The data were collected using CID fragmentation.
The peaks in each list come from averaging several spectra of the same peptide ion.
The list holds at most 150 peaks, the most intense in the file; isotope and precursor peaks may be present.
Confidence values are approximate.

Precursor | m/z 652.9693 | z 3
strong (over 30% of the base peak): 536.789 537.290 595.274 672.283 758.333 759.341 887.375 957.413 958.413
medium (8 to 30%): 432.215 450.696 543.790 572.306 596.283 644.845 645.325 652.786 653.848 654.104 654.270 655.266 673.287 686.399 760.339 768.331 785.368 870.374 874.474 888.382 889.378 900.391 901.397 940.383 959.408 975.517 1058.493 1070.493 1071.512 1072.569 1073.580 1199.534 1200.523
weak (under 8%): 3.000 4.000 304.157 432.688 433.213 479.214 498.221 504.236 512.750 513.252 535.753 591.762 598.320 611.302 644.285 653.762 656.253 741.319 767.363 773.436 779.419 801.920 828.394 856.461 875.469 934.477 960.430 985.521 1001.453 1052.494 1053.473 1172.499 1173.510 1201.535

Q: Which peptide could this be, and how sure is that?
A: QREEELDGLEYYQER
Probability: 0.99

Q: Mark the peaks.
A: y2 304.157, y3 432.215, y4 595.274, y5 758.333, y6 887.375, y9 1172.499, b5 672.283, b6 785.368, b7 900.391, b7 2+ 450.696, b8 957.413, b8 2+ 479.214, b9 1070.493, b9 2+ 535.753, b10 1199.534, b6-H2O 767.363, b6-NH3 768.331, b8-NH3 940.383, b9-H2O 1052.494, b9-NH3 1053.473, b10-NH3 2+ 591.762, a5 644.285, y3 M+1 433.213, y4 M+1 596.283, b5 M+1 673.287, y5 M+1 759.341, y5 M+2 760.339, y6 M+1 888.382, y6 M+2 889.378, b7 M+1 901.397, b8 M+1 958.413, b8 M+2 959.408, b9 M+1 1071.512, b10 M+1 1200.523, b10 M+2 1201.535

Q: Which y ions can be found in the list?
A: y2, y3, y4, y5, y6 and y9.

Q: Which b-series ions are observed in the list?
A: b5, b6, b7, b8, b9 and b10.